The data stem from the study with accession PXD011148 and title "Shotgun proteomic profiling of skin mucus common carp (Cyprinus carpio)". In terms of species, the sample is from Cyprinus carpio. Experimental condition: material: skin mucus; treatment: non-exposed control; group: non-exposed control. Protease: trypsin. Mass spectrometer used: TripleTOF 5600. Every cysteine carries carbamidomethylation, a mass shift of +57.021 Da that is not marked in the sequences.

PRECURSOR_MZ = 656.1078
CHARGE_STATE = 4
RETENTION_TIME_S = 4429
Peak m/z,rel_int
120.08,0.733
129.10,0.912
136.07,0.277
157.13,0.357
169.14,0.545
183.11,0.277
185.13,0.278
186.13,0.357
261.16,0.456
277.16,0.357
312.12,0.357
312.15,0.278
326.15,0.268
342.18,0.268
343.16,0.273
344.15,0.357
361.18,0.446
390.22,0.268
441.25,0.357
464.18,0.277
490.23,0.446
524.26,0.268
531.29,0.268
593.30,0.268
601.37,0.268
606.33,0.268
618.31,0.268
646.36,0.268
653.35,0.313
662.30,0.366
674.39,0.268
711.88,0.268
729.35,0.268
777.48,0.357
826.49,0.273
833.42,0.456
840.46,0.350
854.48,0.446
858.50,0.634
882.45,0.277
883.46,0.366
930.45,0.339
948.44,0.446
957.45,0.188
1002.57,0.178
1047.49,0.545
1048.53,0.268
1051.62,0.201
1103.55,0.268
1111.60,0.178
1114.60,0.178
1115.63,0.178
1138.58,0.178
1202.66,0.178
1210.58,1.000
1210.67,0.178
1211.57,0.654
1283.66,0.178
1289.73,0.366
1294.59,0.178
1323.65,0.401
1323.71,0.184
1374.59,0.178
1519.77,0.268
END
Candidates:
1. ALLFVGKEPFPVIYVDSQKEGER (prob. 0.95)
Chemical formula: C122H189N29O35; Precursor error: +4.6 ppm; Bonds covered: 13 of 22; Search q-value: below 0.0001; Residues the ladder does not order: A1-L2, L3-G6, K7-E8, P9-F10, S17-Q18, G21-R23
Identified fragments:
361.18 y3 +GER
490.23 y4 +E
618.31 y5 +K
833.42 y7 +SQ
948.44 y8 +D
1047.49 y9 +V
524.26 y9 2+
1210.58 y10 +Y
1323.65 y11 +I
711.88 y12 2+ +V
1519.77 y13 +P
882.45 y15 2+ +PF
185.13 b2 +AL
601.37 b6
858.50 b8 +KE
729.35 y6-NH3
157.13 a2
120.08 imm(F)
136.07 imm(Y)